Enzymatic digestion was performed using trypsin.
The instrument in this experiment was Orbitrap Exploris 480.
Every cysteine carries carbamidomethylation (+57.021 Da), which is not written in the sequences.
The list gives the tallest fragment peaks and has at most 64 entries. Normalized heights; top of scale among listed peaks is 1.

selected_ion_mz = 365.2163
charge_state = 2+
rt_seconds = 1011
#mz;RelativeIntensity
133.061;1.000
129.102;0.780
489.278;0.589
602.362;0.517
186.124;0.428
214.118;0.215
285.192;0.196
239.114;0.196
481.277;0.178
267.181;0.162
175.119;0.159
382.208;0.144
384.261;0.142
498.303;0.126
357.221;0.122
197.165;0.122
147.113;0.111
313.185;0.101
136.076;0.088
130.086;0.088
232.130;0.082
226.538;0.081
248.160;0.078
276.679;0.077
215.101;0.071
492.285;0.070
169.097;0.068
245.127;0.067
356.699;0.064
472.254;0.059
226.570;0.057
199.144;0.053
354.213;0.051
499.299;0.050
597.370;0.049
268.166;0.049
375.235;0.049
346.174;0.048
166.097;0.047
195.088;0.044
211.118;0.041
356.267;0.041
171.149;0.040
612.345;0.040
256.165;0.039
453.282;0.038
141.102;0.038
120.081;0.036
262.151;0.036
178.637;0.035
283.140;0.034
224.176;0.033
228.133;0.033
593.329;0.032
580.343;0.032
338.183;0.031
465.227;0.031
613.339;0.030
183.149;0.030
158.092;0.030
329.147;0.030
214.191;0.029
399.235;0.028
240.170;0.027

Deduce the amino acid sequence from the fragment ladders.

The precursor has m/z 365.2163 and charge 2+, which gives a neutral mass of 728.418 Da.

y fragments, read from the C-terminus, starting with one water and one proton (19.018):
y1 133.061: +114.043 = N
y2 232.130: +99.069 = V
y3 346.174: +114.044 = N
Remaining mass between the last y ion and MH+: 383.25 = residues left unassigned

From the N-terminus, the b series, with one proton (1.007) as its origin:
b2 186.124: +185.117 = perhaps G + K (order unknown)
b3 285.192: +99.068 = V
b4 384.261: +99.069 = V
b5 498.303: +114.042 = N
b6 597.370: +99.067 = V
End of the b ladder to MH+ - H2O: 114.04 = N

These steps get as far as <gap 185.117>VVNVN, leaving the gaps open.

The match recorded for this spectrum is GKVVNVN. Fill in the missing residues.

- GK: calculated 185.116, observed 185.117
The whole peptide comes to 728.418 Da, against 728.418 measured.

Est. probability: 0.95
Peak labels: 133.061 [y1], 232.130 [y2], 346.174 [y3], 186.124 [b2], 285.192 [b3], 384.261 [b4], 498.303 [b5], 597.370 [b6], 214.118 [y2-H2O], 215.101 [y2-NH3], 329.147 [y3-NH3], 169.097 [b2-NH3], 267.181 [b3-H2O], 268.166 [b3-NH3], 481.277 [b5-NH3], 580.343 [b6-NH3], 356.267 [a4], 356.699 [p-NH3++], 313.185 [VVN internal]